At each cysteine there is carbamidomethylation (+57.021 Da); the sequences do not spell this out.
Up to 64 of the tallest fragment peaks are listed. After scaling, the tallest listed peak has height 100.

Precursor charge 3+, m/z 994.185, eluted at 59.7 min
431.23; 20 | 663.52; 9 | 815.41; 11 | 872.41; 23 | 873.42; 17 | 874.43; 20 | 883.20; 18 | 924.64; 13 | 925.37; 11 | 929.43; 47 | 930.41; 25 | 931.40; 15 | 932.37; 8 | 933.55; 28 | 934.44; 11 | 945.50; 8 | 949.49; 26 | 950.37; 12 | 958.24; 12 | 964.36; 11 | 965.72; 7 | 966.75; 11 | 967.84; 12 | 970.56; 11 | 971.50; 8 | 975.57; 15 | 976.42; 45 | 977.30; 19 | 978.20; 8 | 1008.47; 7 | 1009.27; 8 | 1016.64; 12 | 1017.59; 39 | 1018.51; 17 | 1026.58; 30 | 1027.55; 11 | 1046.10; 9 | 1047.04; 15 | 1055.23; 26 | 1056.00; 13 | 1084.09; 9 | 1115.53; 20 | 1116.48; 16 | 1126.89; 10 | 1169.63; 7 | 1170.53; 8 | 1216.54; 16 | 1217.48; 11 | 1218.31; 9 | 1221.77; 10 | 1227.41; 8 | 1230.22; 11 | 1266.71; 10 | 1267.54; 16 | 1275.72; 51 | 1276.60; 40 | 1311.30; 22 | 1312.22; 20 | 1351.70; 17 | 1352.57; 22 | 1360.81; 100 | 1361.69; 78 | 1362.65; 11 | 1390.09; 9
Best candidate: THVLAPSATAPGATTSTSLTWGGGDLVAVGGK (good)
Mods: none
Monoisotopic mass: 2979.5302 Da
Explained intensity: 53%
Backbone bonds with an ion: 12 of 31
Ion assignments:
y5: 431.23
y9: 815.41
y10: 872.41
y11: 929.43
y12: 1115.53
y13: 1216.54
y21^2: 967.84
y22^2: 1016.64
y27^2: 1230.22
b10: 949.49
b19^2: 883.20
b20^2: 933.55
b21^2: 1026.58
b22^2: 1055.23
b25^2: 1169.63
b28^2: 1311.30
b29^2: 1360.81
y22-NH3^2: 1008.47
b20-H2O^2: 924.64
b21-H2O^2: 1017.59
b22-H2O^2: 1046.10
b27-H2O^2: 1266.71
b29-H2O^2: 1351.70
b27^2 or b14: 1275.72
y11 iso1: 930.41
b10 iso1: 950.37
y12 iso1: 1116.48
y13 iso1: 1217.48

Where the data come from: The proteins were cleaved with trypsin. MS/MS fragmentation: CID. MS2 resolution: low (0.5 m/z tolerance).